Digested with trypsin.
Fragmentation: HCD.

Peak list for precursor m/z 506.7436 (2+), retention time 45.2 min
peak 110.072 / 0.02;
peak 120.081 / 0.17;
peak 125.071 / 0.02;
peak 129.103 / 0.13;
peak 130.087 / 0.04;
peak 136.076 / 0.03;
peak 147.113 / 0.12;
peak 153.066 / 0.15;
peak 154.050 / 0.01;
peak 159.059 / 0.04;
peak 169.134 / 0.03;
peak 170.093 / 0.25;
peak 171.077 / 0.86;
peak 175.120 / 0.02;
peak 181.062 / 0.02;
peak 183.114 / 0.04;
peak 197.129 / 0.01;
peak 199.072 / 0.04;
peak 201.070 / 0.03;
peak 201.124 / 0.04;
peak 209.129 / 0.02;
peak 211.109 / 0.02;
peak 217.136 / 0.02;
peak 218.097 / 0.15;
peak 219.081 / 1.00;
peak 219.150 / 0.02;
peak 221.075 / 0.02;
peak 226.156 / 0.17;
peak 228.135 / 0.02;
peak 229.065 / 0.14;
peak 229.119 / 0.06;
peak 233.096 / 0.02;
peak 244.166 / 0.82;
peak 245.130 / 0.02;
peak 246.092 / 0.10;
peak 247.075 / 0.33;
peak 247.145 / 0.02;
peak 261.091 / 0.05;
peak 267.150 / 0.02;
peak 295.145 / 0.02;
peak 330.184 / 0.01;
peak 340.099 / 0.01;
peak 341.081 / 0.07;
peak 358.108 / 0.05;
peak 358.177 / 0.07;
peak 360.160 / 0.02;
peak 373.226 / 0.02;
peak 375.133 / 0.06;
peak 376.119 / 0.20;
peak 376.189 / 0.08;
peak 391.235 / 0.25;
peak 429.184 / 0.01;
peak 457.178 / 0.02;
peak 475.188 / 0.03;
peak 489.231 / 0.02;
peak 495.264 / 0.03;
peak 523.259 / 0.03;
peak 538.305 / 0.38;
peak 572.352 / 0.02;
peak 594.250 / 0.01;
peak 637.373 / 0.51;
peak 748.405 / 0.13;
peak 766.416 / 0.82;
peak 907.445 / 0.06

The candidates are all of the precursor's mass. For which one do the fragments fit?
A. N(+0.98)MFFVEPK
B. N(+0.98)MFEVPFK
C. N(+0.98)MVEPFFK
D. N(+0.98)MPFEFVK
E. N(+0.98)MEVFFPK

The peptide is N(+0.98)MEVFFPK (E). Matched fragment ions of the b and y series: 4 for A, 4 for B, 5 for C, 3 for D and 9 for E.

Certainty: 99%
Identified fragments: [(120.081, "imm(F)"), (129.103, "y1-H2O"), (130.087, "y1-NH3"), (147.113, "y1"), (201.124, "internal EV-CO"), (211.109, "internal EV-H2O"), (217.136, "internal FP-CO"), (219.081, "a2"), (219.150, "internal VF-CO"), (226.156, "y2-H2O"), (229.065, "b2-H2O"), (229.119, "internal EV"), (233.096, "internal ME-CO"), (244.166, "y2"), (245.130, "internal FP"), (247.075, "b2"), (247.145, "internal VF"), (261.091, "internal ME"), (267.150, "internal FF-CO"), (295.145, "internal FF"), (358.108, "b3-H2O"), (358.177, "internal EVF-H2O"), (360.160, "internal MEV"), (373.226, "y3-H2O"), (376.119, "b3"), (376.189, "internal EVF"), (391.235, "y3"), (457.178, "b4-H2O"), (475.188, "b4"), (523.259, "internal EVFF"), (538.305, "y4"), (637.373, "y5"), (748.405, "y6-H2O"), (766.416, "y6")]